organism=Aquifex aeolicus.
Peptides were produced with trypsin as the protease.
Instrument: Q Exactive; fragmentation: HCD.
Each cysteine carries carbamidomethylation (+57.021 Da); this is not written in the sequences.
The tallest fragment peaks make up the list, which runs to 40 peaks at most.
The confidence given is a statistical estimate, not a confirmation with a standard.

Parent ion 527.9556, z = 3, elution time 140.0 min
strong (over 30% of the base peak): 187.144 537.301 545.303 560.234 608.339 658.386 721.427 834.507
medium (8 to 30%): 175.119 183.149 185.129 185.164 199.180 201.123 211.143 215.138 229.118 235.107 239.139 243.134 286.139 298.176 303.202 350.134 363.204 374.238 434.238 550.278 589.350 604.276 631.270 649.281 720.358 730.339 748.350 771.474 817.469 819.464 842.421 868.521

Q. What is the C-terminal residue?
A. Lysine, K.

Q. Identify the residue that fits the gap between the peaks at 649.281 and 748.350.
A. The step is 99.069; valine (V) has residue mass 99.068 and matches it.

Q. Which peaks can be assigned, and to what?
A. y3 +GVK = 303.202, y4 +A = 374.238, y5 +Y = 537.301, y6 +A = 608.339, y7 +L = 721.427, y8 +I = 834.507, b6 = 649.281, b7 +V = 748.350, b5-H2O = 560.234, b6-H2O = 631.270, b7-H2O = 730.339, a7 = 720.358, int LA = 185.129, int AY = 235.107, int DAV = 286.139, int YDA = 350.134

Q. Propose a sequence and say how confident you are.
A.
  EGLYDAVILAYAGVK (0.99)
Likely also present: LEVVSIAPLIGEAIR (3+), giving y1 = 175.119, b2 = 243.134, y5 = 545.303, y6 = 658.386, y7 = 771.474, y8 = 868.521